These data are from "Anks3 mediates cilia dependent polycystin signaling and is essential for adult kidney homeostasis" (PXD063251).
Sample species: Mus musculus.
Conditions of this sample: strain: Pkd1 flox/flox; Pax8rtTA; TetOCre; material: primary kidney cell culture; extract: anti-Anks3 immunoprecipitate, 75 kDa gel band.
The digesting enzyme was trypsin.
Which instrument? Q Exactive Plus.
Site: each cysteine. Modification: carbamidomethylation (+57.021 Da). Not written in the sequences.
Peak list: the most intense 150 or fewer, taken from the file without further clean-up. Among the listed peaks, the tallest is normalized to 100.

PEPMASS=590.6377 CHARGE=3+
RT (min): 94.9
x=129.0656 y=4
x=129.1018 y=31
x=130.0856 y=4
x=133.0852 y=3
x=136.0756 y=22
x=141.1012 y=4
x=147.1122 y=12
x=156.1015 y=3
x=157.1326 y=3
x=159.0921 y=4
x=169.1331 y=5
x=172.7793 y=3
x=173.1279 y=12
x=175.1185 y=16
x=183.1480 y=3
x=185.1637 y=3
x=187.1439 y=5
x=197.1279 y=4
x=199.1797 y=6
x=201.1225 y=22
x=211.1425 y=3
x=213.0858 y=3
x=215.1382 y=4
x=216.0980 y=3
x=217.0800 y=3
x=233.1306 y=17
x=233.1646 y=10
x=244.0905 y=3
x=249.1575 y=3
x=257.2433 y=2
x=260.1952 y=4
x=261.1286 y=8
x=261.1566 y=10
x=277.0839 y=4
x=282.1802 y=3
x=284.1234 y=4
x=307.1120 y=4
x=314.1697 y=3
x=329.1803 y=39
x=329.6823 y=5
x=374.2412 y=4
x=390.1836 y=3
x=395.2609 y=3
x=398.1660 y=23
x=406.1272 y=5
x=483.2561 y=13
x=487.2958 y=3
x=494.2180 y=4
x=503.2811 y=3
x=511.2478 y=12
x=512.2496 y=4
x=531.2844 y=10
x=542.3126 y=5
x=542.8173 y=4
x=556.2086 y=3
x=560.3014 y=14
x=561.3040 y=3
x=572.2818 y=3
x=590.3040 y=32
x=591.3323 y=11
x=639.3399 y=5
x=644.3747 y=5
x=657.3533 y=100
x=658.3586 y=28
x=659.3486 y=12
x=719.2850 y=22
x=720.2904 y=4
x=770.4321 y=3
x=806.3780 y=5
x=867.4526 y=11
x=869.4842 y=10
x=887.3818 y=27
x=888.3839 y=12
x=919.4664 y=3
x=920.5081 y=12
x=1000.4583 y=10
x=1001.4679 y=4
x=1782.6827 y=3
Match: LAEM(ox)EEPALLPGENIK
Assignment confidence: very high
Formula: C77H128N18O27S; Monoisotopic mass: 1768.8917 Da; Error: -0.2 ppm; Source protein: Phosphatidylinositol-3,5-bisphosphate 3-phosphatase MTMR2 (Mtmr2, Q9Z2D1); Location: 70-85; Neutral mass: 1768.891 Da; Order taken from the database: L1-E3, M4-E6, P7-A8
What each peak is: 657.3533 = y6, 329.1803 = y6^2, 129.1018 = y1-18, 658.3586 = y6 iso1, 887.3818 = b8, 398.1660 = internal-PGEN, 719.2850 = b6, 560.3014 = y5, 511.2478 = internal-PGENI, 888.3839 = b8 iso1, 147.1122 = y1, 1000.4583 = b9, 329.6823 = y6^2 iso1, 639.3399 = y6-18, 406.1272 = internal-EM(ox)E, 130.0856 = y1-17, 512.2496 = internal-PGENI iso1, 1001.4679 = b9 iso1, 720.2904 = b6 iso1, 374.2412 = y3, 260.1952 = y2, 284.1234 = internal-PGE, 561.3040 = y5 iso1, 770.4321 = y7, 282.1802 = internal-PAL, 503.2811 = y4, 314.1697 = b3, 395.2609 = internal-PALL, 157.1326 = a2